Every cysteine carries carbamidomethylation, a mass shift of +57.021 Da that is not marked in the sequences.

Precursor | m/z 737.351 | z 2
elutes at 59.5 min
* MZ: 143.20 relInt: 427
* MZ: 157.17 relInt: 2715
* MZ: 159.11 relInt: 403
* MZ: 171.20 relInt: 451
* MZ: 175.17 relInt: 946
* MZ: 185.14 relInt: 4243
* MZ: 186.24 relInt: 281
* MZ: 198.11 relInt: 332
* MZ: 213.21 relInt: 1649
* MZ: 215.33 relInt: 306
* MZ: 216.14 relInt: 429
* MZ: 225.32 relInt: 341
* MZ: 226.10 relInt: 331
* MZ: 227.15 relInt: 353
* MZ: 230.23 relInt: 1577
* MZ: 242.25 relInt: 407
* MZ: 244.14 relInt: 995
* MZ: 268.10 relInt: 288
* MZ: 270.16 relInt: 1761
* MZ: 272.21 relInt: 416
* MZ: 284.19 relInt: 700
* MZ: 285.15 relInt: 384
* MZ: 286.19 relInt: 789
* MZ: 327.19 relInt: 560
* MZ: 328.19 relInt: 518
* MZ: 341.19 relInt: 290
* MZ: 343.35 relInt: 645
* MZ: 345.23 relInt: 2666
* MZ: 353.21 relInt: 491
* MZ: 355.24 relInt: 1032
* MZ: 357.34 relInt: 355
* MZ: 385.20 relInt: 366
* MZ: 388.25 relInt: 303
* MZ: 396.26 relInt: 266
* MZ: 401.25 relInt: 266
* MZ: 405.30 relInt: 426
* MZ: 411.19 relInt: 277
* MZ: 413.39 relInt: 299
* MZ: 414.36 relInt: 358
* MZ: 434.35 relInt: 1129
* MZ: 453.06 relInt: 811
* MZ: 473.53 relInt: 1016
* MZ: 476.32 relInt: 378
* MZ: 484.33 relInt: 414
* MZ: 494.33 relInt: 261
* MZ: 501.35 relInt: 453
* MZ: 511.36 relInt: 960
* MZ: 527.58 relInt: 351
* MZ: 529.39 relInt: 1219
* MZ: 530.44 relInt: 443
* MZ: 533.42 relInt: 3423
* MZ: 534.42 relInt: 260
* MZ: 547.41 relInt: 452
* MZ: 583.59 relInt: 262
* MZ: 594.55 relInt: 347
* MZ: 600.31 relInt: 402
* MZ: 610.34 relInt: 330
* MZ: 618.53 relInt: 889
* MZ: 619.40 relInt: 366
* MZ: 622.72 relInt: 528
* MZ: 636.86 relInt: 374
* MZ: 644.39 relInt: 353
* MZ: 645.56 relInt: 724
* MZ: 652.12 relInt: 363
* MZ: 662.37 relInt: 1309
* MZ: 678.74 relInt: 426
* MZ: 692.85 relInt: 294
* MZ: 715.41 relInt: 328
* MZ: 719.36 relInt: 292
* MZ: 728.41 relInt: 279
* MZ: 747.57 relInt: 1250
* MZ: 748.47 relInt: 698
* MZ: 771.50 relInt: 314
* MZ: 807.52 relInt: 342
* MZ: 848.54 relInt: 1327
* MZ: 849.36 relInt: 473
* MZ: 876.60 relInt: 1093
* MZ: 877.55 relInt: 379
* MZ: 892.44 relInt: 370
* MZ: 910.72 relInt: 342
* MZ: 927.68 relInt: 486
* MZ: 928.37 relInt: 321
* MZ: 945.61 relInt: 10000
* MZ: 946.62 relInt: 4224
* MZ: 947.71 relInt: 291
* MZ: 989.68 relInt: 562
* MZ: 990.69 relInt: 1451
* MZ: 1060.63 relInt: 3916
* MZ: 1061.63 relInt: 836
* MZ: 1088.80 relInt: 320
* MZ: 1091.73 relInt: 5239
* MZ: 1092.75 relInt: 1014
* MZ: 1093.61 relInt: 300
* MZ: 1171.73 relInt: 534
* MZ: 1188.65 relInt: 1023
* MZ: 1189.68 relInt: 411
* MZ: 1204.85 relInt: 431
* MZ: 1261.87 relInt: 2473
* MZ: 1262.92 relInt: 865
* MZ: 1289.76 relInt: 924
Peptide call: ALTQDPWEGATER (prob. 0.99)
Monoisotopic mass: 1472.6896 Da; Backbone bonds with an ion: 10 of 12; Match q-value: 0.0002; Taxon: Deinococcus radiodurans; Observed mass: 1472.687 Da
Fragment assignments: 175.17 y1+, 405.30 y3+, 476.32 y4+, 533.42 y5+, 662.37 y6+, 848.54 y7+, 945.61 y8+, 473.53 y8++, 1060.63 y9+, 1188.65 y10+, 1289.76 y11+, 185.14 b2+, 414.36 b4+, 529.39 b5+, 644.39 y6-H2O+, 1171.73 y10-NH3+, 396.26 b4-H2O+, 511.36 b5-H2O+, 501.35 a5+, 157.17 a2+ or y1-H2O+, 530.44 b5+ isotope, 534.42 y5+ isotope, 849.36 y7+ isotope, 946.62 y8+ isotope, 1061.63 y9+ isotope, 1189.68 y10+ isotope

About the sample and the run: Organism(s): Deinococcus radiodurans R1 = ATCC 13939 = DSM 20539. The sample: strain: R1 (ATCC 13939); material: whole-cell lysate; genotype: wild type; treatment: 8-oxoG-modified RNA bait; medium: TGY; time: harvested at OD600 0.8; extract: RNA affinity pull-down eluate. Peptides were produced with trypsin as the protease. Fragmentation: HCD. Fragment m/z values are accurate only to about 0.5.